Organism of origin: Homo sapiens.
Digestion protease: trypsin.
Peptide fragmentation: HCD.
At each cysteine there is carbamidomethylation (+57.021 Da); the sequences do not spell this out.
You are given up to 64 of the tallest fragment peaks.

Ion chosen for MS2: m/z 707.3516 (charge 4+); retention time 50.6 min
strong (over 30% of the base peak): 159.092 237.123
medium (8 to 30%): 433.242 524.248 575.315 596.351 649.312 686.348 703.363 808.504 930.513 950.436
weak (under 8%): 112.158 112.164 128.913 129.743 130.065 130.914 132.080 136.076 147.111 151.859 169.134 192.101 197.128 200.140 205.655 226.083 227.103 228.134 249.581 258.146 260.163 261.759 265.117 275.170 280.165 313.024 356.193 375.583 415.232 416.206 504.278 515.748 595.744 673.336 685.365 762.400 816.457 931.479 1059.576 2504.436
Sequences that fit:
#1 TYPEWHVATEPVATWQNIQAAGTQK - 0.90
PTMs: none; Calculated monoisotopic mass: 2825.3773 Da; Mass error: +0.0 ppm; Protein: Deoxyguanosine kinase, mitochondrial (DGUOK, Q16854); Protein positions: 61-85; Taxon: Homo sapiens; Precursor neutral mass: 2825.377 Da; Residues the ladder does not order: T1-Y2, P3-A13, T14-Q16, G22-T23
Peak assignments: 136.076 = Y immonium, 147.111 = y1, 159.092 = W immonium, 169.134 = internal-PV-CO, 197.128 = internal-PV, 200.140 = internal-NI-CO, 227.103 = internal-PE, 228.134 = internal-NI, 237.123 = a2, 258.146 = y2-NH3, 265.117 = b2, 275.170 = y2, 356.193 = internal-QNI, 415.232 = y4-H2O, 416.206 = y4-NH3, 433.242 = y4, 504.278 = y5, 575.315 = y6, 649.312 = internal-PEWHV, 673.336 = y12++, 685.365 = y7-H2O, 686.348 = y7-NH3, 703.363 = y7, 816.457 = y8, 930.513 = y9